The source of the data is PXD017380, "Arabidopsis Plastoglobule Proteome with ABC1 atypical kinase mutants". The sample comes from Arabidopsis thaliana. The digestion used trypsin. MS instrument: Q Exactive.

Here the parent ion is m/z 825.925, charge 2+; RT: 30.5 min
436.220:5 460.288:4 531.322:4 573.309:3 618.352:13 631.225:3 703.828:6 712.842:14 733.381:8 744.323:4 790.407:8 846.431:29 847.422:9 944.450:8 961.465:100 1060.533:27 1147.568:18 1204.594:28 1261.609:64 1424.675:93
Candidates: {"IIYGGSVNGGN[+0.9840]SAELAK": 0.95, "IIYGGSVN[+0.9840]GGNSAELAK": 0.05}
Too few site-determining ions to place the modification firmly.
Elemental formula: C71H115N19O26
Monoisotopic mass: 1649.8261 Da
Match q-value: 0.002
Precursor neutral mass: 1649.835 Da
Stretches of unproven order: A13-K17
Matched peaks (first sequence):
y5	531.322
b6-H2O	573.309
y6	618.352
y15-H2O²⁺	703.828
y15²⁺	712.842
y7	733.381
y8	790.407
y9	847.422
y10-NH3	944.450
y10	961.465
y11	1060.533
y12	1147.568
y13	1204.594
y14	1261.609
y15	1424.675